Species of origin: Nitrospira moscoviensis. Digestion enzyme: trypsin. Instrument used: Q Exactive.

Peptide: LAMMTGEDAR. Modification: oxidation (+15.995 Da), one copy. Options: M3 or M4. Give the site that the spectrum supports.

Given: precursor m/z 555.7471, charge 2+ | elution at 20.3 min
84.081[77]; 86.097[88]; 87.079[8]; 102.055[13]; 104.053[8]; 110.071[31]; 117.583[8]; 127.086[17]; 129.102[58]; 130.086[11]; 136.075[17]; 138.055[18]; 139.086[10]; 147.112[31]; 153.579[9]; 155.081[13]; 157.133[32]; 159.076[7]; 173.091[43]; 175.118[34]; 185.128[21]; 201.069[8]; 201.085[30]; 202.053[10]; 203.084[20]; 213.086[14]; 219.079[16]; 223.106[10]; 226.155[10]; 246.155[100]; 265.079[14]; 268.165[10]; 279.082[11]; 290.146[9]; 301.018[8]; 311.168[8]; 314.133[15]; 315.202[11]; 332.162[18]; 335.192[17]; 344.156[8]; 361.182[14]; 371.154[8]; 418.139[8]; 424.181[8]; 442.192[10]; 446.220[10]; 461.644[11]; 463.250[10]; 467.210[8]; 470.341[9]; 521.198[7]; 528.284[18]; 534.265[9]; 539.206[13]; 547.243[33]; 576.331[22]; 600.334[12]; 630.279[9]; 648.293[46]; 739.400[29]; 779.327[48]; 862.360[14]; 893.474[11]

Checked against b3 at 332.162 and y7 at 779.327: M3 fits, no fit for M4. The site of modification is M3; the peptide is LAM(ox)MTGEDAR.

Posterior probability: 99%
Peaks accounted for:
immonium L/I	86.10
immonium E	102.06
immonium M	104.05
a2	157.13
y1	175.12
b2	185.13
y2	246.16
b3-CH4SO	268.17
b3	332.16
y3-NH3	344.16
y3	361.18
y5	547.24
y6-H2O	630.28
y6	648.29
y7	779.33